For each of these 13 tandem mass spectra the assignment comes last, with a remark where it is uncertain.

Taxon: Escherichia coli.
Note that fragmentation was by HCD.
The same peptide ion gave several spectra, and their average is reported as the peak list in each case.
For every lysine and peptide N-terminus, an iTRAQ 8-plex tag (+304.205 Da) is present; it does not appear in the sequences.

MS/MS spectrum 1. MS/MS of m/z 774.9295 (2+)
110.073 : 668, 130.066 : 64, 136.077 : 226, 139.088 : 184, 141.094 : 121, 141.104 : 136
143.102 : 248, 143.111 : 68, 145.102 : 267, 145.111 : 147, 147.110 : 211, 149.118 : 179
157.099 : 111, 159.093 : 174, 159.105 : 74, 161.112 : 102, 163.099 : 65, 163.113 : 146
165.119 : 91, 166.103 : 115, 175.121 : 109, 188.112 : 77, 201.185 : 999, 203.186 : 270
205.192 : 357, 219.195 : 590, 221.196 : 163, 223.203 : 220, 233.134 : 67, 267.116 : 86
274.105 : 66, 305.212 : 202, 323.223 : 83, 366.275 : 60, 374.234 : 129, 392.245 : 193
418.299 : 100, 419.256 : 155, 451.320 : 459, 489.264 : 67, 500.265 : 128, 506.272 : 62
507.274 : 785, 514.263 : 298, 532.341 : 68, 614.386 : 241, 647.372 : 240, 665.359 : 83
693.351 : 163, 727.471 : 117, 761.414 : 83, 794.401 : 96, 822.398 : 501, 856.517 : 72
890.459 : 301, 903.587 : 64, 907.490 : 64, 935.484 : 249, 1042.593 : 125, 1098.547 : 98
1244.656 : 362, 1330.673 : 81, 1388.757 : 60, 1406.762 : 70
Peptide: SDWEIYK [confident, 99%]
Calculated mass: 1547.8445 Da
Peak assignments: imm(Y) (136.077) | imm(W) (159.093) | whole tag (305.212) | b1 (392.245) | y1 (451.320) | b2-H2O (489.264) | b2 (507.274) | y2 (614.386) | a3 (665.359) | b3 (693.351) | y3 (727.471) | a4 (794.401) | b4 (822.398) | y4 (856.517) | a5 (907.490) | b5 (935.484) | y5 (1042.593) | b6 (1098.547)

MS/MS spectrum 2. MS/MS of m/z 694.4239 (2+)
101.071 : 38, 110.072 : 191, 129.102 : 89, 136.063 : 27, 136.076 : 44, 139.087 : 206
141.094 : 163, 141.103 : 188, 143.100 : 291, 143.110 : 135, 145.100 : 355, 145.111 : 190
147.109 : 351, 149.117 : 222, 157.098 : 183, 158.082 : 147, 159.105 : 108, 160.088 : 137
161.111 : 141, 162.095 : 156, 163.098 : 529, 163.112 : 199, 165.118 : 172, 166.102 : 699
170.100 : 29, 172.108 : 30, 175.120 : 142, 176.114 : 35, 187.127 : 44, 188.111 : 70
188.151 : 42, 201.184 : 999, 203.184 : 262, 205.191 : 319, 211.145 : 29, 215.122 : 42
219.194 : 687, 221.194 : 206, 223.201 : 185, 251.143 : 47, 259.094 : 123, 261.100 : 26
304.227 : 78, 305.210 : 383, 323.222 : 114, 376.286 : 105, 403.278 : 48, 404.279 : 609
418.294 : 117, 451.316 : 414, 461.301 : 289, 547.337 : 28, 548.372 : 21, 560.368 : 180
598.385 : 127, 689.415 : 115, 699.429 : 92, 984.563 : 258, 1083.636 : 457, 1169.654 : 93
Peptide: VGVETFK [confident, 99%]
Calculated mass: 1386.8332 Da
Peak assignments: whole tag (305.210) | a1 (376.286) | b1 (404.279) | y1 (451.316) | b2 (461.301) | b3 (560.368) | y2 (598.385) | b4 (689.415) | y3 (699.429) | y6 (984.563)

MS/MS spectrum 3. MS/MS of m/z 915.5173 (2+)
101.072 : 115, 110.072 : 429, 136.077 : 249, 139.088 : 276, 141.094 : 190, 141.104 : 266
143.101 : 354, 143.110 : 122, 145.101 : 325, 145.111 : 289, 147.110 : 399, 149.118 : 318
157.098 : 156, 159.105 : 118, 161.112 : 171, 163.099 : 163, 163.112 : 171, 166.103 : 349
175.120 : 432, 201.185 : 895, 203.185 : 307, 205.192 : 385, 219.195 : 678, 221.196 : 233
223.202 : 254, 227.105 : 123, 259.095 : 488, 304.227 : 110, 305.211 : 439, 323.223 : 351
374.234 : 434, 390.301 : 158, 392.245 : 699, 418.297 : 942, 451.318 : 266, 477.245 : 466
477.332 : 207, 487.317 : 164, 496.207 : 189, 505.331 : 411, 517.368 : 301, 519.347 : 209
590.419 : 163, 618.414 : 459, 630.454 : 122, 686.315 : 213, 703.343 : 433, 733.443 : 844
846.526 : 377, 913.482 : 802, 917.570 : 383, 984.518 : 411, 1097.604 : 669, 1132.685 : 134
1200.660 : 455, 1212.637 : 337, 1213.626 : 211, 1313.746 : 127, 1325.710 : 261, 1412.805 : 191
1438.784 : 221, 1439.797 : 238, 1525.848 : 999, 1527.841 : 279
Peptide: SLLDLAPIPEGSSAR [confident, 99%]
Calculated mass: 1829.0201 Da
Peak assignments: y1 (175.120) | whole tag (305.211) | b1 (392.245) | y5 (477.245) | a2 (477.332) | b2-H2O (487.317) | b2 (505.331) | a3 (590.419) | b3 (618.414) | y7-NH3 (686.315) | y7 (703.343) | b4 (733.443) | b5 (846.526) | y9 (913.482) | b6 (917.570) | y10 (984.518) | y11 (1097.604) | y12 (1212.637) | y12 13C (1213.626) | y13 (1325.710) | y14 (1438.784) | y14 13C (1439.797)

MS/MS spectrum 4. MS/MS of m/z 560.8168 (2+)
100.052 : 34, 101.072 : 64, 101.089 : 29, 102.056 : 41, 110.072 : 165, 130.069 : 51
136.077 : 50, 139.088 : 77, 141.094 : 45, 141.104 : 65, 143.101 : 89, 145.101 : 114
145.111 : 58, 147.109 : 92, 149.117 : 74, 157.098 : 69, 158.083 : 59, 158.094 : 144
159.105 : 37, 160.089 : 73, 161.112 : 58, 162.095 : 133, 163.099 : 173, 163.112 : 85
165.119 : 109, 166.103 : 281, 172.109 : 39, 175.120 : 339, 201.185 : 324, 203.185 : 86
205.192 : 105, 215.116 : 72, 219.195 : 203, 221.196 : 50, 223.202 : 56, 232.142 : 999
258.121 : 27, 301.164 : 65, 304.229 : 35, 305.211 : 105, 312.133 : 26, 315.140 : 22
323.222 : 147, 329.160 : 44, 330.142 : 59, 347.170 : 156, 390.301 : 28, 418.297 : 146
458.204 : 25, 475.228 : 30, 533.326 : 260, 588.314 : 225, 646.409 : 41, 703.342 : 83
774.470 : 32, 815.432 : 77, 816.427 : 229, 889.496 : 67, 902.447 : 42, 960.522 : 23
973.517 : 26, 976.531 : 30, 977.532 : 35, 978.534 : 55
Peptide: LDLQN[Deamidated]GR [confident, 99%]
Calculated mass: 1119.6191 Da
Peak assignments: imm(Q) (101.072) | y1-NH3 (158.094) | y1 (175.120) | y2-NH3 (215.116) | y2 (232.142) | whole tag (305.211) | y3-H2O (329.160) | y3-NH3 (330.142) | y3 (347.170) | a1 (390.301) | b1 (418.297) | y4-NH3 (458.204) | y4 (475.228) | b2 (533.326) | y5 (588.314) | b3 (646.409) | y6 (703.342) | b4 (774.470) | b5 (889.496)

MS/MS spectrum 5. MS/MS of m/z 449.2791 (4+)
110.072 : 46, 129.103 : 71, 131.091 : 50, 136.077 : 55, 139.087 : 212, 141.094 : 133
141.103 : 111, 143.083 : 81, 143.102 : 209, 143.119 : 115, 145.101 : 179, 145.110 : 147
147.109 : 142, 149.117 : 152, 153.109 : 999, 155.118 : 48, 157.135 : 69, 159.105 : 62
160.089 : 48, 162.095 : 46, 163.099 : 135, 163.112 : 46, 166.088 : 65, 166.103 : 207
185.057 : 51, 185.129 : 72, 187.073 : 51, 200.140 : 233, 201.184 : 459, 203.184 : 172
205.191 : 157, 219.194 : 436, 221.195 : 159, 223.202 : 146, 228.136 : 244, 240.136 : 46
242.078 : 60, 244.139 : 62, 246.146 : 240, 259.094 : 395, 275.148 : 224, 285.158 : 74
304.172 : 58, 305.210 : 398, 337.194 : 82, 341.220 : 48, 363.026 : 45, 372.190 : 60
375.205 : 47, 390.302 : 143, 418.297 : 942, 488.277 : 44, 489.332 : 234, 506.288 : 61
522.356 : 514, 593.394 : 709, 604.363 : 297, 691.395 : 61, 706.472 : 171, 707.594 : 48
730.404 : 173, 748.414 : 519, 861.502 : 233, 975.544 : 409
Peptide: LADSGLNIIAAK [confident, 99%]
Calculated mass: 1793.0872 Da
Peak assignments: GLN internal (285.158) | whole tag (305.210) | LNI internal (341.220) | SGLN internal (372.190) | a1 (390.302) | b1 (418.297) | b2 (489.332) | y2 (522.356) | y3 (593.394) | b3 (604.363) | b4 (691.395) | y4 (706.472) | b5-H2O (730.404) | b5 (748.414) | b6 (861.502) | b7 (975.544)

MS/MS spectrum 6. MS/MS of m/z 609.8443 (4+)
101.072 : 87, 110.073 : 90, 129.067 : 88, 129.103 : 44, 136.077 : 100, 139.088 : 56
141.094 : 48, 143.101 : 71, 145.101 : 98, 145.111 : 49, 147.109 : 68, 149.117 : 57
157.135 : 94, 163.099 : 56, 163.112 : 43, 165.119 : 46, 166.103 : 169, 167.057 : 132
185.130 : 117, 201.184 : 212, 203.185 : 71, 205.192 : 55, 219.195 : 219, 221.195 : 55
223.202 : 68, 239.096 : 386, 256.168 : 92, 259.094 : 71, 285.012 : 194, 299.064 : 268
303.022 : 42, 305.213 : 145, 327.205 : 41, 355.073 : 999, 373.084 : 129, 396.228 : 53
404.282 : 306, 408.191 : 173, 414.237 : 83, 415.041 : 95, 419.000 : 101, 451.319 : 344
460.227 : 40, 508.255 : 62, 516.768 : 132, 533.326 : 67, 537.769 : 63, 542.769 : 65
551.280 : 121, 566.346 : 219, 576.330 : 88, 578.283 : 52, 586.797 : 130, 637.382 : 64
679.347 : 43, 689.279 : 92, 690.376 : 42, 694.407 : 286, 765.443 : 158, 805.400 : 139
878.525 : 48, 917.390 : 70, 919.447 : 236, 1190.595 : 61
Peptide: VGDNDNLSALAAILAGADK [confident, 99%]
Calculated mass: 2435.3481 Da
Peak assignments: ALA internal (256.168) | whole tag (305.213) | ALAA internal (327.205) | b1 (404.282) | y1 (451.319) | y2 (566.346) | b3 (576.330) | y3 (637.382) | b4 (690.376) | y4 (694.407) | y5 (765.443) | b5 (805.400) | y6 (878.525) | b6 (919.447) | b9 (1190.595)

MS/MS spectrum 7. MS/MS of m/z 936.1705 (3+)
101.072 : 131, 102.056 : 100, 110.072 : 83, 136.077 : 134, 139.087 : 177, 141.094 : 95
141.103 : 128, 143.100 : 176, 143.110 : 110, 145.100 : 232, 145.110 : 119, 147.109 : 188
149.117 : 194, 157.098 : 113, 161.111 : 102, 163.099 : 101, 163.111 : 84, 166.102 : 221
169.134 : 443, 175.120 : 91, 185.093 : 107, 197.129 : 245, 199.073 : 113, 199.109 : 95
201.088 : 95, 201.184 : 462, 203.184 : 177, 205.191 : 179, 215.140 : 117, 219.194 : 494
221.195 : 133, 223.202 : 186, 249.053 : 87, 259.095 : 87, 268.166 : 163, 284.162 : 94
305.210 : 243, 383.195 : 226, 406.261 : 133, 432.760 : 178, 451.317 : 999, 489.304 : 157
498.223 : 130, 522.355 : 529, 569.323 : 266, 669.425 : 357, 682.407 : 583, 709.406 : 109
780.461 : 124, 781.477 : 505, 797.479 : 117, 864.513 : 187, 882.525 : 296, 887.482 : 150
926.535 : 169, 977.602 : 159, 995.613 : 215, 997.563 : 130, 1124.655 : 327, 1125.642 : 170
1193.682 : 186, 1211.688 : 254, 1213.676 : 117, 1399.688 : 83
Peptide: TYLVTLESPVADDTAEQFAK [confident, 99%]
Calculated mass: 2805.4898 Da
Peak assignments: imm(Q) (101.072) | imm(E) (102.056) | imm(Y) (136.077) | SP-CO internal (157.098) | PV-CO internal (169.134) | SP internal (185.093) | PV internal (197.129) | AE internal (201.088) | TL internal (215.140) | PVA internal (268.166) | SPV internal (284.162) | whole tag (305.210) | PVAD internal (383.195) | b1 (406.261) | y1 (451.317) | PVADD internal (498.223) | y2 (522.355) | b2 (569.323) | y3 (669.425) | b3 (682.407) | y4-NH3 (780.461) | b4 (781.477) | y4 (797.479) | b5-H2O (864.513) | b5 (882.525) | y5 (926.535) | b6-H2O (977.602) | b6 (995.613) | y6 (997.563) | b7 (1124.655) | b7 13C (1125.642) | b8-H2O (1193.682) | b8 (1211.688) | y10 (1399.688)

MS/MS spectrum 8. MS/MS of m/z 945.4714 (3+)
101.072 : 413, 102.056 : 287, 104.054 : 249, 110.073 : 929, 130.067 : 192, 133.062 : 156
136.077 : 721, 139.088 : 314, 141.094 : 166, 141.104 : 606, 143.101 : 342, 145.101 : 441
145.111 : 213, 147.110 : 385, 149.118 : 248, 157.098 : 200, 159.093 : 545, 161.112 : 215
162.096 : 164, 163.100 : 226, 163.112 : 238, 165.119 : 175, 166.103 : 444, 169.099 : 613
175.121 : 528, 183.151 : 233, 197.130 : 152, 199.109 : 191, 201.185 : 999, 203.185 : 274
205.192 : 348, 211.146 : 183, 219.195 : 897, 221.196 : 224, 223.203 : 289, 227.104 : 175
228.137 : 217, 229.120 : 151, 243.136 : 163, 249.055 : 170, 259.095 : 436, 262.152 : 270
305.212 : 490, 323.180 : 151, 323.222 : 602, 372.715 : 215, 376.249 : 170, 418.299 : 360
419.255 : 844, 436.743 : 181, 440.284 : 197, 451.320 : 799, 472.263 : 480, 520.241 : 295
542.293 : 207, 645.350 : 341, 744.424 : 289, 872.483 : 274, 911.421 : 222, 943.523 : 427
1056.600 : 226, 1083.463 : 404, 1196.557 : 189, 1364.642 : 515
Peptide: NPEVQALLN[Deamidated]DAPALGDYLDEESR [confident, 99%]
Calculated mass: 2833.3925 Da
Peak assignments: imm(Q) (101.072) | imm(E) (102.056) | imm(Y) (136.077) | y1 (175.121) | y2 (262.152) | whole tag (305.212) | b1 (419.255) | y4 (520.241) | b3 (645.350) | b4 (744.424) | b5 (872.483) | y7 (911.421) | b6 (943.523) | b7 (1056.600) | y9 (1083.463) | y10 (1196.557) | y12 (1364.642)

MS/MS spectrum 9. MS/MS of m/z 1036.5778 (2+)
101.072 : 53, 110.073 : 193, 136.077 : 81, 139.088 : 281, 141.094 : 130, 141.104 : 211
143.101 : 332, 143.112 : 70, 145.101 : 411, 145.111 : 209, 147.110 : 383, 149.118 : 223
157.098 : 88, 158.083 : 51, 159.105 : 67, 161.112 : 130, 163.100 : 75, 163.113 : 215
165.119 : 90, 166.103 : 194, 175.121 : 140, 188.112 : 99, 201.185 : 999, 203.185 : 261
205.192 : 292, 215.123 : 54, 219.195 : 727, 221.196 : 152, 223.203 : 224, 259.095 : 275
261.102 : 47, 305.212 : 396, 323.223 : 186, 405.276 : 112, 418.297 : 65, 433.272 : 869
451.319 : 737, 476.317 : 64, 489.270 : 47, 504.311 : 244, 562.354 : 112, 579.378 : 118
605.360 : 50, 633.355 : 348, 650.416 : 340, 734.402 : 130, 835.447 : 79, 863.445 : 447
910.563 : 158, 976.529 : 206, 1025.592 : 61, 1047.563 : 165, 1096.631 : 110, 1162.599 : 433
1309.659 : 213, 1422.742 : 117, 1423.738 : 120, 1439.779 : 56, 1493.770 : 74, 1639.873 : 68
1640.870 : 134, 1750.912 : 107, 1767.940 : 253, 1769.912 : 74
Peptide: QAETEIADFIAQK [confident, 99%]
Calculated mass: 2071.1411 Da
Peak assignments: imm(Q) (101.072) | whole tag (305.212) | a1 (405.276) | b1 (433.272) | y1 (451.319) | a2 (476.317) | b2 (504.311) | y2-NH3 (562.354) | y2 (579.378) | y8²⁺ (605.360) | b3 (633.355) | y3 (650.416) | b4 (734.402) | a5 (835.447) | b5 (863.445) | y5 (910.563) | b6 (976.529) | y6 (1025.592) | b7 (1047.563) | y7 (1096.631) | b8 (1162.599) | b9 (1309.659) | b10 (1422.742) | b10 13C (1423.738) | b11 (1493.770) | y12 (1639.873)

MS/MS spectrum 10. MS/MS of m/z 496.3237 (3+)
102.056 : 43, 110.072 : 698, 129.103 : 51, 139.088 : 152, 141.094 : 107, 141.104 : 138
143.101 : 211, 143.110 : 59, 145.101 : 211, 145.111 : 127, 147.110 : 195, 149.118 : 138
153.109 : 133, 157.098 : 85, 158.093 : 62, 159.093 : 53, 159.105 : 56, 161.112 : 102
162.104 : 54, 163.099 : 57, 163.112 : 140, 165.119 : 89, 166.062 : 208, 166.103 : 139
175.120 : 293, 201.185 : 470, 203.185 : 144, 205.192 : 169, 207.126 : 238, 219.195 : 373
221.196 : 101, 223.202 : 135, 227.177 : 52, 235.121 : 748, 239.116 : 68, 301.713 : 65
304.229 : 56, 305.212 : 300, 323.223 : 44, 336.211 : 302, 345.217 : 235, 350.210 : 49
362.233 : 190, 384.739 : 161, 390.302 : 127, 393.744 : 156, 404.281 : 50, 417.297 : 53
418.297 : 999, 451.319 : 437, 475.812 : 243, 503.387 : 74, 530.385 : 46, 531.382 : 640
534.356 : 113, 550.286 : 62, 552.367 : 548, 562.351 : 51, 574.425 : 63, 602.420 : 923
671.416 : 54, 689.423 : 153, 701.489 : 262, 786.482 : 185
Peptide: LIAVPHTK [confident, 99%]
Calculated mass: 1485.9493 Da
Peak assignments: imm(H) (110.072) | PH-CO internal (207.126) | PH internal (235.121) | HT internal (239.116) | whole tag (305.212) | y3-H2O²⁺ (336.211) | y3²⁺ (345.217) | y4-H2O²⁺ (384.739) | a1 (390.302) | y4²⁺ (393.744) | b1 (418.297) | y1 (451.319) | a2 (503.387) | b2 (531.382) | y2-H2O (534.356) | y2 (552.367) | a3 (574.425) | b3 (602.420) | y3-H2O (671.416) | y3 (689.423) | b4 (701.489) | y4 (786.482)

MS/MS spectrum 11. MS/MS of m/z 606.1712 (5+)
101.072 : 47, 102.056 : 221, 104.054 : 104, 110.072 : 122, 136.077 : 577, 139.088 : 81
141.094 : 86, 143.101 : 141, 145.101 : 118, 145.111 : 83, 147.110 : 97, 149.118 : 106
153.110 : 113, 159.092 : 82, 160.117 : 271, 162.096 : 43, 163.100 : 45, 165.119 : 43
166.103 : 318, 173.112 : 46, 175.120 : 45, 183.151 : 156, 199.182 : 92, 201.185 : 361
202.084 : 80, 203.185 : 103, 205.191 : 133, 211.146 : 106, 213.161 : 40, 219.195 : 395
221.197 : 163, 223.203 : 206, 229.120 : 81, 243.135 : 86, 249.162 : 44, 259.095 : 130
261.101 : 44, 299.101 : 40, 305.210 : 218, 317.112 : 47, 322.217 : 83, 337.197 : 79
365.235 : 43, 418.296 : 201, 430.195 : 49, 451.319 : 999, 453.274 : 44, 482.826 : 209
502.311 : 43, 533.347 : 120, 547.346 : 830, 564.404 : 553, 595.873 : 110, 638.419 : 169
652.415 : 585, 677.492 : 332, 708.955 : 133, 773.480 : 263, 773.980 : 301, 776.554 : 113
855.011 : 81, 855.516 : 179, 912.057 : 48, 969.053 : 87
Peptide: LNKEPIIEYLN[Deamidated]SNIVLLK [tentative, 60%]; else LNKEPIIEYLNSN[Deamidated]IVLLK [tentative, 40%]
Localization is not certain.
Peak assignments for the leading candidate: imm(E) (102.056) | imm(Y) (136.077) | PI-CO internal (183.151) | SN internal (202.084) | PI internal (211.146) | IV internal (213.161) | LN[Deamidated] internal (229.120) | IE internal (243.135) | N[Deamidated]SN-H2O internal (299.101) | whole tag (305.210) | N[Deamidated]SN internal (317.112) | b1 (418.296) | LN[Deamidated]SN internal (430.195) | y1 (451.319) | EPII internal (453.274) | b3²⁺ (482.826) | b4²⁺ (547.346) | y2 (564.404) | b5²⁺ (595.873) | b6²⁺ (652.415) | y3 (677.492) | b7²⁺ (708.955) | b8²⁺ (773.480) | b8²⁺ 13C (773.980) | y4 (776.554) | b9²⁺ (855.011) | b11²⁺ (969.053)

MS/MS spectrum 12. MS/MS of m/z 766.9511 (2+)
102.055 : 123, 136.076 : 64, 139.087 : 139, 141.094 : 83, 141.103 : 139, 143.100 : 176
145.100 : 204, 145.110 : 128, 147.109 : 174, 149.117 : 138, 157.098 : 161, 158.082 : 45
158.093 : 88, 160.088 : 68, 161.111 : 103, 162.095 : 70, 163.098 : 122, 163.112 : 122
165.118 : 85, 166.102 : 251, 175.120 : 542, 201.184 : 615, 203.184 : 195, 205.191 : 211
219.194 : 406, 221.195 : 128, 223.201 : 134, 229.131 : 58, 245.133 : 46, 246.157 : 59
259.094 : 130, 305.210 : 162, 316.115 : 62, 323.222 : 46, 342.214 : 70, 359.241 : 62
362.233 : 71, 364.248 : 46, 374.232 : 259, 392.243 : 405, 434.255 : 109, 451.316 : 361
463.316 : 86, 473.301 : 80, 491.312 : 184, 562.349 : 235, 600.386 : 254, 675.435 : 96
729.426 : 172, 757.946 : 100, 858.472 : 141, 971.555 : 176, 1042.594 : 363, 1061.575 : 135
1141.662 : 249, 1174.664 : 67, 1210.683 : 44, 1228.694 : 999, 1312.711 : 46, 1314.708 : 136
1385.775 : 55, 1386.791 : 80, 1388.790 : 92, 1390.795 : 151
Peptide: SVALEEGAILAR [confident, 99%]
Calculated mass: 1531.8877 Da
Peak assignments: imm(E) (102.055) | y1-NH3 (158.093) | y1 (175.120) | y2-NH3 (229.131) | y2 (246.157) | whole tag (305.210) | EEG internal (316.115) | y3-NH3 (342.214) | y3 (359.241) | a1 (364.248) | b1 (392.243) | a2 (463.316) | b2-H2O (473.301) | b2 (491.312) | b3 (562.349) | y6 (600.386) | b4 (675.435) | y7 (729.426) | prec-H2O²⁺ (757.946) | y8 (858.472) | y9 (971.555) | y10 (1042.594) | b8 (1061.575) | y11 (1141.662) | b9 (1174.664)

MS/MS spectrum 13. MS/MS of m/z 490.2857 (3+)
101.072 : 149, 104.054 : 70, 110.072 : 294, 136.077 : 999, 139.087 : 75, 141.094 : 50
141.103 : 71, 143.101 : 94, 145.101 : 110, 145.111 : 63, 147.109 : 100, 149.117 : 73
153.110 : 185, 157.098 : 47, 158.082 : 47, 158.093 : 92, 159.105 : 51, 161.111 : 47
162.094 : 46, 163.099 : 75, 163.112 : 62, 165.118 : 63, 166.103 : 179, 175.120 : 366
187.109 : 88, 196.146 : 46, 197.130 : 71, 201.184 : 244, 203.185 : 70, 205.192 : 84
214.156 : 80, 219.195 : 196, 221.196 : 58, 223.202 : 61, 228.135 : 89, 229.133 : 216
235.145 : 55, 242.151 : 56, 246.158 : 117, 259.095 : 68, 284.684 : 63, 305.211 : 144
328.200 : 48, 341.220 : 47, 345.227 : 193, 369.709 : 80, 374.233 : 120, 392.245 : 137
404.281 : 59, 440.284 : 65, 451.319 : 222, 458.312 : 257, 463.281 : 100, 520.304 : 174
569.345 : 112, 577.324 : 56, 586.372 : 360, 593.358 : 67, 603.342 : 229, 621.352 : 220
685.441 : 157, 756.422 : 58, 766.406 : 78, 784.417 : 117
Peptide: SAGTYVQIVAR [confident, 99%]
Calculated mass: 1467.8352 Da
Peak assignments: imm(Q) (101.072) | imm(Y) (136.077) | y1-NH3 (158.093) | y1 (175.120) | QI-CO internal (214.156) | VQ internal (228.135) | y2-NH3 (229.133) | QI internal (242.151) | y2 (246.158) | whole tag (305.211) | y3-NH3 (328.200) | VQI internal (341.220) | y3 (345.227) | b1 (392.245) | VQIV internal (440.284) | y4 (458.312) | b2 (463.281) | b3 (520.304) | y5-NH3 (569.345) | y5 (586.372) | a4 (593.358) | b4-H2O (603.342) | b4 (621.352) | y6 (685.441) | a5 (756.422) | b5-H2O (766.406) | b5 (784.417)